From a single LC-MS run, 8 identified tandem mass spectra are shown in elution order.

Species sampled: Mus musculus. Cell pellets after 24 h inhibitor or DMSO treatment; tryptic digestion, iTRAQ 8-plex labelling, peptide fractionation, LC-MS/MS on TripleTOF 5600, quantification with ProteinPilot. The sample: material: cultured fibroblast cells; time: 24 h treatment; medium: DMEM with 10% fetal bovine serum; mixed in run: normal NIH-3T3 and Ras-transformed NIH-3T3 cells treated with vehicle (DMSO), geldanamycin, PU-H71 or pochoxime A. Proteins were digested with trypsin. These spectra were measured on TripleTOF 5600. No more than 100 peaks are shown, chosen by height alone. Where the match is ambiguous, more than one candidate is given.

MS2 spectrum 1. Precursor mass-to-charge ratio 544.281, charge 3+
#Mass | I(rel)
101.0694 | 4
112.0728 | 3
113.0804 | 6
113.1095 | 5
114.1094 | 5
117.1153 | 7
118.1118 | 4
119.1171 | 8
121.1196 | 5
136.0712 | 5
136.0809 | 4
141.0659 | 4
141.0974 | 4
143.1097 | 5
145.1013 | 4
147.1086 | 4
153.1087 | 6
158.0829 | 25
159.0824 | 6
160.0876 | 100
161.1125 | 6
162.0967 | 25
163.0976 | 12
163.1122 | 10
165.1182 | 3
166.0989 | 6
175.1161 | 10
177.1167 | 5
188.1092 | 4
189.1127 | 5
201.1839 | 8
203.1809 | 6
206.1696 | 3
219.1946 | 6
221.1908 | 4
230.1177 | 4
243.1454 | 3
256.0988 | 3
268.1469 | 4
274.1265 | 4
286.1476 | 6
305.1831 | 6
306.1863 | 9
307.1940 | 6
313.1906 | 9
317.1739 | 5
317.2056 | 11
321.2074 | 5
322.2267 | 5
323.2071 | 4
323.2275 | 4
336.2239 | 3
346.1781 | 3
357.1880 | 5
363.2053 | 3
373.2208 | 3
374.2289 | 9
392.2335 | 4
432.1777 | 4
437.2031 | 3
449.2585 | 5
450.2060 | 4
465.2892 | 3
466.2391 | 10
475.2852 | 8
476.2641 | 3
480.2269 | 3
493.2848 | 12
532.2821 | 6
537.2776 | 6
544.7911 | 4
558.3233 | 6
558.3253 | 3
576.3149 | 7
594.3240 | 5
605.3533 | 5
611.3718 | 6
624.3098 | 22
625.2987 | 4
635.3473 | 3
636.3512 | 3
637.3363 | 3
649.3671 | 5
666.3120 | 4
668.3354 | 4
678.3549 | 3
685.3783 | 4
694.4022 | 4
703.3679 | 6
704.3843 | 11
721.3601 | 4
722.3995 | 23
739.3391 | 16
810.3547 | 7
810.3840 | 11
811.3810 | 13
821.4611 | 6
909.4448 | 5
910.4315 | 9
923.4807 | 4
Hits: {"(itraq8)-STTQVADSAYQR": 0.99}
Fragment annotation: imm. Q = 101.0694 | reporter ion = 113.1095 | reporter ion = 114.1094 | reporter ion = 117.1153 | reporter ion = 118.1118 | reporter ion = 119.1171 | reporter ion = 121.1196 | y1 = 175.1161 | y2-NH3 = 286.1476 | a2 = 465.2892 | y3 = 466.2391 | b2-H2O = 475.2852 | b2 = 493.2848 | y4 = 537.2776 | y5 = 624.3098 | a4 = 694.4022 | b4-H2O = 704.3843 | b4 = 722.3995 | y6 = 739.3391 | y7 = 810.3840 | b5 = 821.4611 | y8 = 909.4448

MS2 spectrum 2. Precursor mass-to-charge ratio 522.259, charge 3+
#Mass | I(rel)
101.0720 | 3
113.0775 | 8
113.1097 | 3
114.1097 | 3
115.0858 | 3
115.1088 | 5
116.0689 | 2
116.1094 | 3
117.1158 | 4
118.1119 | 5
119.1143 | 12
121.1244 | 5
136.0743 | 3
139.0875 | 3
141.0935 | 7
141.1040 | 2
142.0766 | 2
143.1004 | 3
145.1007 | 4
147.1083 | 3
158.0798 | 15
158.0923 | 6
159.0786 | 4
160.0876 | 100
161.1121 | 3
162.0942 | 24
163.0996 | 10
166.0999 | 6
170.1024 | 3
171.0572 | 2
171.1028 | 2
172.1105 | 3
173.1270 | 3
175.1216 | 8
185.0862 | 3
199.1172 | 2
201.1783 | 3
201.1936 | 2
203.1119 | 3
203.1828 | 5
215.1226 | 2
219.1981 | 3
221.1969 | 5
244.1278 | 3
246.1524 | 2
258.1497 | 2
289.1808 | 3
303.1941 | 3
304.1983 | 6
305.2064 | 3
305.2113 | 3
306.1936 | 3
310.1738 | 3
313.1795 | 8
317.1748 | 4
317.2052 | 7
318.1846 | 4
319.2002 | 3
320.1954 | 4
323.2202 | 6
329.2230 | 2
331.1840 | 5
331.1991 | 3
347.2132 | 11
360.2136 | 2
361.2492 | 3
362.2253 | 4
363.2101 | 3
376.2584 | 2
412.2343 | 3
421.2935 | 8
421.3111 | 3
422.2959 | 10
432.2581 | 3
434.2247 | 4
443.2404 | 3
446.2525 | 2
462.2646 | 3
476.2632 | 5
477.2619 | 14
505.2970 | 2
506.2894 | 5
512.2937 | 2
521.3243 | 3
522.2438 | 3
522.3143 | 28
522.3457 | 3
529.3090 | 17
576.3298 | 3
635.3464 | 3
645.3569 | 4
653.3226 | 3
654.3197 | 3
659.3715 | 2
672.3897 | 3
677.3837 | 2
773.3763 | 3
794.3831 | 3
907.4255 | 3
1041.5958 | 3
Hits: {"(itraq8)-GDVSEDEPSLGR": 0.90}
Fragment annotation: reporter ion = 113.1097 | reporter ion = 114.1097 | reporter ion = 115.1088 | reporter ion = 116.1094 | reporter ion = 117.1158 | reporter ion = 118.1119 | reporter ion = 119.1143 | y1-NH3 = 158.0923 | y1 = 175.1216 | intact tag = 305.2113 | y4 = 432.2581 | b2 = 477.2619 | y5 = 529.3090 | b3 = 576.3298 | b4-H2O = 645.3569 | y7 = 773.3763 | b6 = 907.4255

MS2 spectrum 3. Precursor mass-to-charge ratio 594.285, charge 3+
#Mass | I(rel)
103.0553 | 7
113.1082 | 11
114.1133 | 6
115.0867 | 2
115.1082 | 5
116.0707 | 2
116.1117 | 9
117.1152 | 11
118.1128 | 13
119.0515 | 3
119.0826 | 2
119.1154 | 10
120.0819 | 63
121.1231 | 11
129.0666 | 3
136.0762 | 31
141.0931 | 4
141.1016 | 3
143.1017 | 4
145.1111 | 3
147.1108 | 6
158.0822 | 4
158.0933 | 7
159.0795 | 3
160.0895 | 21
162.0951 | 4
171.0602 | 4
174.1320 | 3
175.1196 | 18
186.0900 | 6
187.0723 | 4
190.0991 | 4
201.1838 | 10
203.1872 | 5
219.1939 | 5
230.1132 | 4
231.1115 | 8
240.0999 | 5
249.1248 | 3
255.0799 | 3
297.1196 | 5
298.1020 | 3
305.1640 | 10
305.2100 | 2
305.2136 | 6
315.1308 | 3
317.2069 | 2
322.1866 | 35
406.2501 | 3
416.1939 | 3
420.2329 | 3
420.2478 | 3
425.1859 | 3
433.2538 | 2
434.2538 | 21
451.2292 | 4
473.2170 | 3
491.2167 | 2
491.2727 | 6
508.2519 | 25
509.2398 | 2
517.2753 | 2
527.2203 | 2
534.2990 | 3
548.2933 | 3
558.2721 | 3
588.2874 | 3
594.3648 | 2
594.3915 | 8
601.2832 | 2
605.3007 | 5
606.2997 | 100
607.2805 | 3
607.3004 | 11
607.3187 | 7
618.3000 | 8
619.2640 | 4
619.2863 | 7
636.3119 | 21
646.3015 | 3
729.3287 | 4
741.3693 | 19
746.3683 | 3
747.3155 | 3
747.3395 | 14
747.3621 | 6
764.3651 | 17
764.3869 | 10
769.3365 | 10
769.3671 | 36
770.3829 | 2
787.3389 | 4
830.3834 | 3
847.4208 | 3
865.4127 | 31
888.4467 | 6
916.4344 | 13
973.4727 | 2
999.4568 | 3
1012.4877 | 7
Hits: {"(itraq8)-EGDYFTQQGEFR": 0.99}
Fragment annotation: reporter ion = 113.1082 | reporter ion = 114.1133 | reporter ion = 115.1082 | reporter ion = 116.1117 | reporter ion = 117.1152 | reporter ion = 118.1128 | reporter ion = 119.1154 | imm. Y = 136.0762 | y1-NH3 = 158.0933 | y1 = 175.1196 | int GE = 187.0723 | int TQ = 230.1132 | int FT-H2O = 231.1115 | int FT = 249.1248 | int QGE-H2O = 297.1196 | y2-NH3 = 305.1640 | intact tag = 305.2136 | int QGE = 315.1308 | y2 = 322.1866 | b1 = 434.2538 | y3 = 451.2292 | y4-NH3 = 491.2167 | b2 = 491.2727 | y4 = 508.2519 | y9(2+) = 588.2874 | b3 = 606.2997 | b3 isotope = 607.3004 | y5-H2O = 618.3000 | y5-NH3 = 619.2863 | y5 = 636.3119 | a4 = 741.3693 | y6-H2O = 746.3683 | y6-NH3 = 747.3395 | y6 = 764.3651 | b4 = 769.3671 | y7-H2O = 847.4208 | y7 = 865.4127 | b5 = 916.4344 | b6-H2O = 999.4568 | y8 = 1012.4877

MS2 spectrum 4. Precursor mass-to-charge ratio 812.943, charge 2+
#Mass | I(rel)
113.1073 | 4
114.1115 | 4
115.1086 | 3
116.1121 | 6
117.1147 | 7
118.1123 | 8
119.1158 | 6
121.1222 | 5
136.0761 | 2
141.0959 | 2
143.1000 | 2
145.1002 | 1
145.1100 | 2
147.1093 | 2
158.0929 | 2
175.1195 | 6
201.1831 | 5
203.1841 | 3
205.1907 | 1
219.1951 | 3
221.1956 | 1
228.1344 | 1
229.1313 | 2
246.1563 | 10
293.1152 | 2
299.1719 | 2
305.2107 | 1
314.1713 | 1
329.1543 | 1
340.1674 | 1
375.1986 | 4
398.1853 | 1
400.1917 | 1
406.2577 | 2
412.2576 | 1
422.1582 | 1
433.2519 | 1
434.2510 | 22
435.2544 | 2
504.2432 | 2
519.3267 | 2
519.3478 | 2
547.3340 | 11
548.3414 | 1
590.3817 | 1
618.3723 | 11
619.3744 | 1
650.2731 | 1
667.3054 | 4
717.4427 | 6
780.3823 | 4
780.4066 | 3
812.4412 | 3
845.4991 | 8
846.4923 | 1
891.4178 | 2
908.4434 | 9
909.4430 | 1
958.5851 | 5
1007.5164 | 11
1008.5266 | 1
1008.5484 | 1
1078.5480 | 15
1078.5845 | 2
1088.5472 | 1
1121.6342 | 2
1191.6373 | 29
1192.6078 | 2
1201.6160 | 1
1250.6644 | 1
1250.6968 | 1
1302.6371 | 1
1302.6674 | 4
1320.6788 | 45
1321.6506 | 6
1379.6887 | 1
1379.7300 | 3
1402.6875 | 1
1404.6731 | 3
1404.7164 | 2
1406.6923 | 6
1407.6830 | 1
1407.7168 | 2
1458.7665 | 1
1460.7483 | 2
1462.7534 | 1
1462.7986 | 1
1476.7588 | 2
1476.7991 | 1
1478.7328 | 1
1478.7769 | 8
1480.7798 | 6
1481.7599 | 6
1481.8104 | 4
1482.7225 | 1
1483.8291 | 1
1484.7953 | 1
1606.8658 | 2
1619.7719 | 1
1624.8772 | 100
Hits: {"(itraq8)-ELAVQIYEEAR": 0.99}
Fragment annotation: reporter ion = 113.1073 | reporter ion = 114.1115 | reporter ion = 115.1086 | reporter ion = 116.1121 | reporter ion = 117.1147 | reporter ion = 118.1123 | reporter ion = 119.1158 | reporter ion = 121.1222 | imm. Y = 136.0761 | y1-NH3 = 158.0929 | y1 = 175.1195 | int VQ = 228.1344 | y2-NH3 = 229.1313 | y2 = 246.1563 | int AVQ = 299.1719 | intact tag = 305.2107 | y3 = 375.1986 | a1 = 406.2577 | int LAVQ = 412.2576 | b1 = 434.2510 | b1 isotope = 435.2544 | y4 = 504.2432 | a2 = 519.3478 | b2 = 547.3340 | b2 isotope = 548.3414 | a3 = 590.3817 | b3 = 618.3723 | b3 isotope = 619.3744 | y5-NH3 = 650.2731 | y5 = 667.3054 | b4 = 717.4427 | y6 = 780.3823 | b5 = 845.4991 | y7-NH3 = 891.4178 | y7 = 908.4434 | y7 isotope = 909.4430 | b6 = 958.5851 | y8 = 1007.5164 | y8 isotope = 1008.5266 | y9 = 1078.5480 | b7 = 1121.6342 | y10 = 1191.6373 | b8 = 1250.6968 | b9 = 1379.7300 | p = 1624.8772

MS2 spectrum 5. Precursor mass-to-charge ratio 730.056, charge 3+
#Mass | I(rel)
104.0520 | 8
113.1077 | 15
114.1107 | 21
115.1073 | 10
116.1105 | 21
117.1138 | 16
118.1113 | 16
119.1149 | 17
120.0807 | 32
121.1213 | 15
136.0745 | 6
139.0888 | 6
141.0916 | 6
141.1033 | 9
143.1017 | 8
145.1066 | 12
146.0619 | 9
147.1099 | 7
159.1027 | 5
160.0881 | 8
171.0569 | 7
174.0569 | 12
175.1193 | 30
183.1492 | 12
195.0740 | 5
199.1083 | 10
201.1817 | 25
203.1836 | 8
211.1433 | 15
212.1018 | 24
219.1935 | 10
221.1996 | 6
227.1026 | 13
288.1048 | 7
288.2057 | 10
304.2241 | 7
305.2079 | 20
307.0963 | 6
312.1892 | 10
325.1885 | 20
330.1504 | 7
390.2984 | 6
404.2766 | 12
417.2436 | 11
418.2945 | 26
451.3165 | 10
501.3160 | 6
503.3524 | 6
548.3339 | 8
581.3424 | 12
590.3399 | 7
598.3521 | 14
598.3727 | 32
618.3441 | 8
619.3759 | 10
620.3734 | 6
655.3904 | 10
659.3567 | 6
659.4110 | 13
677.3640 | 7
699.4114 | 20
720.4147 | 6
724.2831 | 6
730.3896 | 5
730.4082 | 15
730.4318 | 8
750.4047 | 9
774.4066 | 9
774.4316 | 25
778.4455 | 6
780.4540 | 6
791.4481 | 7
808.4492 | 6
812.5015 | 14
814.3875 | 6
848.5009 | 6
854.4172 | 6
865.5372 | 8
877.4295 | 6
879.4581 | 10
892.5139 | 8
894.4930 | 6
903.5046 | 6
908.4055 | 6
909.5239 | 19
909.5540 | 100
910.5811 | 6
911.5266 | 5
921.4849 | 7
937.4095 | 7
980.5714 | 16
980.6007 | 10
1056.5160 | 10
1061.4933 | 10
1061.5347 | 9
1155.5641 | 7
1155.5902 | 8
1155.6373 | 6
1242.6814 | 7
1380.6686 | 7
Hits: {"(ac)-MNPEK(itraq8)DFAPLTPNIVR": 0.99}
Fragment annotation: imm. M = 104.0520 | reporter ion = 113.1077 | reporter ion = 114.1107 | reporter ion = 115.1073 | reporter ion = 116.1105 | reporter ion = 117.1138 | reporter ion = 118.1113 | reporter ion = 119.1149 | reporter ion = 121.1213 | a1 = 146.0619 | b1 = 174.0569 | y1 = 175.1193 | b2 = 288.1048 | int PNI = 325.1885 | y4 = 501.3160 | y5-NH3 = 581.3424 | y5 = 598.3727 | y6 = 699.4114 | int PEK(itraq8)D = 774.4316 | y7 = 812.5015 | y8-NH3 = 892.5139 | y8 = 909.5540 | y9 = 980.6007 | b6 = 1061.5347 | y11 = 1242.6814

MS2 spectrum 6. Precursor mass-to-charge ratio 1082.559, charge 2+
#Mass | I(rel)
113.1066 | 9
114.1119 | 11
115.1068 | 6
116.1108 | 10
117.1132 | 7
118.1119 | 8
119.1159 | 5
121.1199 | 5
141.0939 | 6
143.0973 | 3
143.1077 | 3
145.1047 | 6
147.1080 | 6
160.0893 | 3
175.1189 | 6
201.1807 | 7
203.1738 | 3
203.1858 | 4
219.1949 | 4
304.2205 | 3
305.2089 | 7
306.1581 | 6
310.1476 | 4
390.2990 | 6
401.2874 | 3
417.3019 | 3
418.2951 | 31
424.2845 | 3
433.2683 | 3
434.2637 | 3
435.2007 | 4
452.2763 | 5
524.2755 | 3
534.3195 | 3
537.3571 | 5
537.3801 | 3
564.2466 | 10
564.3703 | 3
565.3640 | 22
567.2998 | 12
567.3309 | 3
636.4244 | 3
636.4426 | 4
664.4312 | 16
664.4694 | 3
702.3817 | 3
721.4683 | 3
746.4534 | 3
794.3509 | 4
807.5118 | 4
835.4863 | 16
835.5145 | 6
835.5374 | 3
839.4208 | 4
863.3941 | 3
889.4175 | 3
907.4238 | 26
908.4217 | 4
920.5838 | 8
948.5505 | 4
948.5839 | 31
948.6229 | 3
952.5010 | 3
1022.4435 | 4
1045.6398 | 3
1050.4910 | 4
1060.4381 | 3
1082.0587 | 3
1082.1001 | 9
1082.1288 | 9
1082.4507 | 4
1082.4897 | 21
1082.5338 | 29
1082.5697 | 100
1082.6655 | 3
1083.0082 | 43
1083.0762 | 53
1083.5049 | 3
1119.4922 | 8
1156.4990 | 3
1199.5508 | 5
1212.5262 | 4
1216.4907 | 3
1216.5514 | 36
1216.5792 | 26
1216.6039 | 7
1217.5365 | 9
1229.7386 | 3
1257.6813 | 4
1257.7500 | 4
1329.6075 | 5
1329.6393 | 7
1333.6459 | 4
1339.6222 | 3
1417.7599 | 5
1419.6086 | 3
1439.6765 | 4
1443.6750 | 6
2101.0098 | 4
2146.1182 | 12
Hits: {"(itraq8)-LFVGNLPPDITEEEMR": 0.99}
Fragment annotation: reporter ion = 113.1066 | reporter ion = 114.1119 | reporter ion = 115.1068 | reporter ion = 116.1108 | reporter ion = 117.1132 | reporter ion = 118.1119 | reporter ion = 119.1159 | reporter ion = 121.1199 | y1 = 175.1189 | y2 = 306.1581 | a1 = 390.2990 | b1 = 418.2951 | y3 = 435.2007 | y4 = 564.2466 | b2 = 565.3640 | a3 = 636.4426 | b3 = 664.4312 | b5 = 835.4863 | y7-H2O = 889.4175 | y7 = 907.4238 | y7 isotope = 908.4217 | a6 = 920.5838 | b6 = 948.5839 | y8 = 1022.4435 | b7 = 1045.6398 | p(2+) = 1082.5697 | p(2+) isotope = 1083.0762 | y9 = 1119.4922 | y10 = 1216.5514 | y11 = 1329.6393 | y12 = 1443.6750

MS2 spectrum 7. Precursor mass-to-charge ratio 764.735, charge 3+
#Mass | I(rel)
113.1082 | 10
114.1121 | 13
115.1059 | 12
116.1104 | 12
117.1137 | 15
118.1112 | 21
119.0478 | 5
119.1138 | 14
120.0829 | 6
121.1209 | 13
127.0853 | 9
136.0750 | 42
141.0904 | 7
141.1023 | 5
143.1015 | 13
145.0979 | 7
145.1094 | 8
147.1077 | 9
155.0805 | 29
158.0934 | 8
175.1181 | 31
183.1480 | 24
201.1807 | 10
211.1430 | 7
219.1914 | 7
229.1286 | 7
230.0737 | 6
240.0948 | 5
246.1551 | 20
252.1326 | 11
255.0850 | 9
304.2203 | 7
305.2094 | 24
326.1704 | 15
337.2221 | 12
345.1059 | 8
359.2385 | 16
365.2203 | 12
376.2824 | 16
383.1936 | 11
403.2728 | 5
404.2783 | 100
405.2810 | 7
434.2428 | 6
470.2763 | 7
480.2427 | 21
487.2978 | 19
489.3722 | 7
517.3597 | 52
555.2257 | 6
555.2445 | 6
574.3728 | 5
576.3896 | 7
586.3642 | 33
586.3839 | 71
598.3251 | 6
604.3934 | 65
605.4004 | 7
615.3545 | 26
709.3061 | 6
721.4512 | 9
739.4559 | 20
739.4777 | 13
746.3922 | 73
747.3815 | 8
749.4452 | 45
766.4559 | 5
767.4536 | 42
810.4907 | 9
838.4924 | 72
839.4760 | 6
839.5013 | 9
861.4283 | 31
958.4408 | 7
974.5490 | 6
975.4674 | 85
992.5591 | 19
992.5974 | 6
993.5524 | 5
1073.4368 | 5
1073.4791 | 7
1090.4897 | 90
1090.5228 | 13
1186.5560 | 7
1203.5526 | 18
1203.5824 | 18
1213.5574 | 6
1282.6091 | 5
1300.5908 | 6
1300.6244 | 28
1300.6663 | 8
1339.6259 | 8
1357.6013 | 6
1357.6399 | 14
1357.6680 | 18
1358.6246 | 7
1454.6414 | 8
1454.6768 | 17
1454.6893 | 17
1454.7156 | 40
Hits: {"(itraq8)-VLSYAPGPLDNDMQQLAR": 0.99}
Fragment annotation: reporter ion = 113.1082 | reporter ion = 114.1121 | reporter ion = 115.1059 | reporter ion = 116.1104 | reporter ion = 117.1137 | reporter ion = 118.1112 | reporter ion = 119.1138 | reporter ion = 121.1209 | int PG-CO = 127.0853 | imm. Y = 136.0750 | int PG = 155.0805 | y1-NH3 = 158.0934 | y1 = 175.1181 | int PL-CO = 183.1480 | int PL = 211.1430 | y2-NH3 = 229.1286 | int DN = 230.0737 | y2 = 246.1551 | int PGP = 252.1326 | intact tag = 305.2094 | int PLD = 326.1704 | y3 = 359.2385 | a1 = 376.2824 | int GPLD = 383.1936 | b1 = 404.2783 | b1 isotope = 405.2810 | y4-NH3 = 470.2763 | int PGPLD = 480.2427 | y4 = 487.2978 | a2 = 489.3722 | b2 = 517.3597 | a3 = 576.3896 | b3-H2O = 586.3839 | y5-NH3 = 598.3251 | b3 = 604.3934 | b3 isotope = 605.4004 | y5 = 615.3545 | y6 = 746.3922 | b4-H2O = 749.4452 | b4 = 767.4536 | b5 = 838.4924 | b5 isotope = 839.5013 | y7 = 861.4283 | y8-NH3 = 958.4408 | b7-H2O = 974.5490 | y8 = 975.4674 | b7 = 992.5591 | y9-NH3 = 1073.4791 | y9 = 1090.4897 | y10-NH3 = 1186.5560 | y10 = 1203.5824 | y11-H2O = 1282.6091 | y11 = 1300.6244 | y12-H2O = 1339.6259 | y12 = 1357.6399 | y13 = 1454.7156

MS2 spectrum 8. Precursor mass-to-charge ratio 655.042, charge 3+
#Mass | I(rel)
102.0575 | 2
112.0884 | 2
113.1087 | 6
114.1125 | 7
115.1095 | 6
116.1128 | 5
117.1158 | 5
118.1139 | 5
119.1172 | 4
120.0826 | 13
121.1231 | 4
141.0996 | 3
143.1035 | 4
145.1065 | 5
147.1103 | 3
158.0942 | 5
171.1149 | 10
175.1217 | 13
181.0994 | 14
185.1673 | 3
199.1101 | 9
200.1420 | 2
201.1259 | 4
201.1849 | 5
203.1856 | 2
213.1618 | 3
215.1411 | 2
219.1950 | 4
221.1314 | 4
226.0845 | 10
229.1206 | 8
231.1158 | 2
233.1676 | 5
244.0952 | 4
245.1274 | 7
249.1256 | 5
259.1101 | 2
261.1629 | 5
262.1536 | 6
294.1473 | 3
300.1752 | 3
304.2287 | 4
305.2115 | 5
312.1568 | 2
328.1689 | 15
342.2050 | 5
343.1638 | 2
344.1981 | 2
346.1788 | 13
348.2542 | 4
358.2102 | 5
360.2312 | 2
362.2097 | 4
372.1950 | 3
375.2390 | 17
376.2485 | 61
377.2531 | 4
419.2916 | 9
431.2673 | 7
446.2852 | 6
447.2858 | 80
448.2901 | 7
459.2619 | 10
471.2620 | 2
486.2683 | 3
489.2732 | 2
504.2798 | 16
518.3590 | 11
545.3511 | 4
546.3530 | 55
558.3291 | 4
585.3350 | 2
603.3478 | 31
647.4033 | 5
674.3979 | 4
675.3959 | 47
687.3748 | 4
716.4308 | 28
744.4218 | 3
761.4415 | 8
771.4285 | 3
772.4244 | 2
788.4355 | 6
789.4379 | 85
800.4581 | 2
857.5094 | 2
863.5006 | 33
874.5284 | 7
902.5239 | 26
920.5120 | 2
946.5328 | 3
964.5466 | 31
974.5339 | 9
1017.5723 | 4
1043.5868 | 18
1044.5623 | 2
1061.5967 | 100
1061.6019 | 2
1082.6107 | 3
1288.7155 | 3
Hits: {"(itraq8)-AAVENLPTFLVELSR": 0.99}
Fragment annotation: imm. R-NH3 = 112.0884 | reporter ion = 113.1087 | reporter ion = 114.1125 | reporter ion = 115.1095 | reporter ion = 116.1128 | reporter ion = 117.1158 | reporter ion = 118.1139 | reporter ion = 119.1172 | y1-NH3 = 158.0942 | y1 = 175.1217 | y2-NH3 = 245.1274 | y2 = 262.1536 | intact tag = 305.2115 | int LVE = 342.2050 | int VEN = 343.1638 | int TFL-H2O = 344.1981 | int PTF = 346.1788 | a1 = 348.2542 | y3-NH3 = 358.2102 | int TFL = 362.2097 | y3 = 375.2390 | b1 = 376.2485 | b1 isotope = 377.2531 | a2 = 419.2916 | b2 = 447.2858 | b2 isotope = 448.2901 | int LPTF = 459.2619 | y4-H2O = 486.2683 | int FLVE = 489.2732 | y4 = 504.2798 | a3 = 518.3590 | b3 = 546.3530 | int PTFLV = 558.3291 | y5-H2O = 585.3350 | y5 = 603.3478 | a4 = 647.4033 | b4 = 675.3959 | int PTFLVE = 687.3748 | y6 = 716.4308 | a5 = 761.4415 | b5-H2O = 771.4285 | b5 = 789.4379 | y7 = 863.5006 | a6 = 874.5284 | b6 = 902.5239 | y8-H2O = 946.5328 | y8 = 964.5466 | y9-H2O = 1043.5868 | y9-NH3 = 1044.5623 | y9 = 1061.5967 | b8-H2O = 1082.6107 | y11 = 1288.7155